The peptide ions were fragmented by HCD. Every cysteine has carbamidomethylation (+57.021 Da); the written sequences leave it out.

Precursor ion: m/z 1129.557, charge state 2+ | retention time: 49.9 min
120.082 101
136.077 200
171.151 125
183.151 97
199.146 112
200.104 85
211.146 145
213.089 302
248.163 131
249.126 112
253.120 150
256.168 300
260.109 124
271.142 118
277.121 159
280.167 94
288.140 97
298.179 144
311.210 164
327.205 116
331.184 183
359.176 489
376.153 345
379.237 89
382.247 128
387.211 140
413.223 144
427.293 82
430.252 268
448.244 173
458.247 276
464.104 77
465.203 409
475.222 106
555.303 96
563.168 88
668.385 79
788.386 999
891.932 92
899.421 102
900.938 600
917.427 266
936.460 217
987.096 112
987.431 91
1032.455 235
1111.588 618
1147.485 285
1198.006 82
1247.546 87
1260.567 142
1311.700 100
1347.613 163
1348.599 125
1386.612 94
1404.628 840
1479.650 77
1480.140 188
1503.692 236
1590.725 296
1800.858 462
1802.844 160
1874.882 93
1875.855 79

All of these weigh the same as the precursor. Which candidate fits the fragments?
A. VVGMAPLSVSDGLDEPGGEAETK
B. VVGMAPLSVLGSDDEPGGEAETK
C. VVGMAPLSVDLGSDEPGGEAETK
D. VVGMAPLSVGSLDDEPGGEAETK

D, VVGMAPLSVGSLDDEPGGEAETK. Ion types: b and y; matched: 17 for A, 18 for B, 17 for C and 20 for D.

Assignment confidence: 0.99
Marked peaks:
y2 248.163
y4 448.244
y8 788.386
y9 917.427
y10 1032.455
y11 1147.485
y12 1260.567
y13 1347.613
y14 1404.628
y15 1503.692
y16 1590.725
y18 1800.858
y18++ 900.938
y19++ 936.460
b2 199.146
b3 256.168
b4 387.211
b5 458.247
b6 555.303
b7 668.385
y9-H2O 899.421
y14-H2O 1386.612
y18-H2O++ 891.932
a2 171.151
a5 430.252
int(PL-CO) 183.151
int(PL) 211.146
int(GMA) 260.109
int(PLS-H2O) 280.167
int(VGM) 288.140
int(PLS) 298.179
int(VGMA) 359.176
int(MAPL) 413.223